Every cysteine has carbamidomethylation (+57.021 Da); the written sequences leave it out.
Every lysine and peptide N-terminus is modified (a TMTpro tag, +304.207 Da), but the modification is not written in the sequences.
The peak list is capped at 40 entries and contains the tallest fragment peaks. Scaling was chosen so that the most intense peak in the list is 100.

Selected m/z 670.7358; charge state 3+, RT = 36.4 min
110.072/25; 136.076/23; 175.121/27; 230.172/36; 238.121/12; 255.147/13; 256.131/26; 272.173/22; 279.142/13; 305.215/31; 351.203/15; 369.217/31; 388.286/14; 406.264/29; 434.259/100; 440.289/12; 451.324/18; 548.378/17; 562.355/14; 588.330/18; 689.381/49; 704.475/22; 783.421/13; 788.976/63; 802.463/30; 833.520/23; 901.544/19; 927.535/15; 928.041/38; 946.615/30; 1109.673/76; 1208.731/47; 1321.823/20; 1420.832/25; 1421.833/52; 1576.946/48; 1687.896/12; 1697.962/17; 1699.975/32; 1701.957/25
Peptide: EPGTLVYIEKPR (high, 99%)
Precursor error: +2.4 ppm; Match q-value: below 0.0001; Residues the ladder does not order: P2-G3
Fragment assignments: 175.121 y1; 272.173 y2; 704.475 y3; 833.520 y4; 946.615 y5; 1109.673 y6; 1208.731 y7; 1321.823 y8; 1576.946 y11; 788.976 y11^2+; 434.259 b1; 588.330 b3; 689.381 b4; 802.463 b5; 901.544 b6; 255.147 y2-17; 406.264 a1; 238.121 int. PGT-18; 256.131 int. PGT; 369.217 int. PGTL; 562.355 int. EK; 136.076 imm(Y); 305.215 cleaved tag

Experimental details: Organism of origin: Mus musculus. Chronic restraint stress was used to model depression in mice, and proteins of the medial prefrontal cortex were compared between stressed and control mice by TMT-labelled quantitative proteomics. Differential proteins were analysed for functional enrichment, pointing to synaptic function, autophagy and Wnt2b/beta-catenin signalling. Conditions of this sample: material: medial prefrontal cortex. Protein digestion was performed with trypsin. The mass spectrometer was Orbitrap Fusion Lumos.